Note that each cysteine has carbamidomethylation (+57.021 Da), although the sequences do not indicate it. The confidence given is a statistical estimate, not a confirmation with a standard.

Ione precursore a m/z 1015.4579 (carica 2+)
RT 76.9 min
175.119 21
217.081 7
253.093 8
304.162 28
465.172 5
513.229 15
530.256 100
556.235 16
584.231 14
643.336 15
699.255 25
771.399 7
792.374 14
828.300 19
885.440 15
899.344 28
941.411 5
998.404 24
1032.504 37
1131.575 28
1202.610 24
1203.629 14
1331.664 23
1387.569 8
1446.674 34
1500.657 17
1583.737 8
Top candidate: TDETHDEAVFNQIPEER
Certainty: very strong, 99%
Molecular formula: C85H128N24O34; Precursor mass error: -0.6 ppm; Matched intensity: 96%; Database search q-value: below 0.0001; Protein: Proline--tRNA ligase (proS, Q5LUD3); Residues: 259-275; Organism: Ruegeria pomeroyi
Fragment annotation:
m/z 530.256: y4
m/z 1032.504: y8
m/z 1446.674: y12
m/z 899.344: b8
m/z 1131.575: y9
m/z 304.162: y2
m/z 699.255: b6
m/z 998.404: b9
m/z 1202.610: y10
m/z 1331.664: y11
m/z 175.119: y1
m/z 828.300: b7
m/z 1500.657: b13
m/z 556.235: a5
m/z 885.440: y7
m/z 513.229: y4-NH3
m/z 643.336: y5
m/z 584.231: b5
m/z 792.374: y13++
m/z 253.093: internal HD
m/z 1387.569: b12
m/z 1583.737: y13
m/z 217.081: b2
m/z 771.399: y6

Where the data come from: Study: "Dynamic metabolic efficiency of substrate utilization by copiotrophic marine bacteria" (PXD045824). The study covers Alteromonas macleodii and Ruegeria pomeroyi DSS-3. Sample conditions: strain: DSS-3; material: cells; medium: acetate. Protein digestion was performed with trypsin. Acquisition was done on Orbitrap Fusion.